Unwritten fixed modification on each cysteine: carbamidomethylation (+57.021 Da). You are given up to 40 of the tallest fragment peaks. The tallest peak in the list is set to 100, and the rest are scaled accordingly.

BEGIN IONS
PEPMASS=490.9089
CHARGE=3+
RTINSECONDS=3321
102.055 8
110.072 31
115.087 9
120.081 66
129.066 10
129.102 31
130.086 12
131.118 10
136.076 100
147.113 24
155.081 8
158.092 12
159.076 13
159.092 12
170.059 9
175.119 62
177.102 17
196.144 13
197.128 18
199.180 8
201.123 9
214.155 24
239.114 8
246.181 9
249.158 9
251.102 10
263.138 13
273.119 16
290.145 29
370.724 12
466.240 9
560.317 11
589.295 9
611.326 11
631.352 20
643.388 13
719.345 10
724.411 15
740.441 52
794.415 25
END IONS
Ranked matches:
* AGYFTHYAGAGTVR (good, 90%)
Modifications: none; Theoretical neutral mass: 1469.7052 Da; Matched intensity: 48%; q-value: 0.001; Order not fixed by the main ion series: A1-G2, Y3-T5, G9-V13
Peak identities:
m/z 110.072: immonium H
m/z 120.081: immonium F
m/z 129.066: b2
m/z 136.076: immonium Y
m/z 158.092: y1-17
m/z 159.076: internal GT
m/z 175.119: y1
m/z 201.123: internal TV
m/z 239.114: internal TH
m/z 466.240: y9^2
m/z 560.317: y6
m/z 631.352: y7
m/z 794.415: y8

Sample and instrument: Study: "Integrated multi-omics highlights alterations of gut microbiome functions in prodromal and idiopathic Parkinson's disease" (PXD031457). Conditions of this sample: organism: human gut metagenome; material: feces. Enzyme: trypsin. Note that the instrument was Q Exactive HF.